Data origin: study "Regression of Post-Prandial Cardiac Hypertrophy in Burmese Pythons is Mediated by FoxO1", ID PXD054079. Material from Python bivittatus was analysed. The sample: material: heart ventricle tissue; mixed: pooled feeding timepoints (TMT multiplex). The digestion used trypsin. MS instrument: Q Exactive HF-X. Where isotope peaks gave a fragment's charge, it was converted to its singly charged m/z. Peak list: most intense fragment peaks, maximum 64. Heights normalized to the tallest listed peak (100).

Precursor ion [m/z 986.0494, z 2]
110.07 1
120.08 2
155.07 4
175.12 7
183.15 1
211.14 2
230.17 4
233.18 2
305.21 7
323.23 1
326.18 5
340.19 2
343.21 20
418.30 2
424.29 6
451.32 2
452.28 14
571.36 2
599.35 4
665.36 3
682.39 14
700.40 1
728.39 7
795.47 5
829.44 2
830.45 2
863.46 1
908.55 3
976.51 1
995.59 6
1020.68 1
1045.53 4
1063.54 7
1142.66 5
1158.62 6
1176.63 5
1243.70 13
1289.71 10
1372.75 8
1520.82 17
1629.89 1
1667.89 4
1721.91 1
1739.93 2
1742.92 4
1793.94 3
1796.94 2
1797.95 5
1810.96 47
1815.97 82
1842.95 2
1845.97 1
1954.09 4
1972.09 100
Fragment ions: 175.12 is y1 +R; 343.21 is y3 +PA; 682.39 is y6 +PLE; 795.47 is y7 +L; 908.55 is y8 +L; 995.59 is y9 +S; 1142.66 is y10 +F; 1243.70 is y11 +T; 1372.75 is y12 +E; 452.28 is b1 +[TMTpro]-F; 599.35 is b2 +F; 728.39 is b3 +E; 829.44 is b4 +T; 976.51 is b5 +F; 1063.54 is b6 +S; 1176.63 is b7 +L; 1289.71 is b8 +L; 326.18 is y3-NH3; 665.36 is y6-NH3; 1045.53 is b6-H2O; 1158.62 is b7-H2O; 424.29 is a1; 571.36 is a2; 700.40 is a3; 340.19 is int. PLE; 120.08 is imm. F; 305.21 is intact tag; 830.45 is b4 13C
Proposed peptides:
1. [TMTpro]-FFETFSLLPLEPAR: 0.99
Molecular formula: C89[13C]7H144N18[15N]2O24
Cleavages seen: 10 of 13
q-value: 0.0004
From protein: WD repeat-containing protein 81 (WDR81, A0A9F5J8J8)
Observed mass: 1970.084 Da
Order not fixed by the main ion series: P9-E11, P12-A13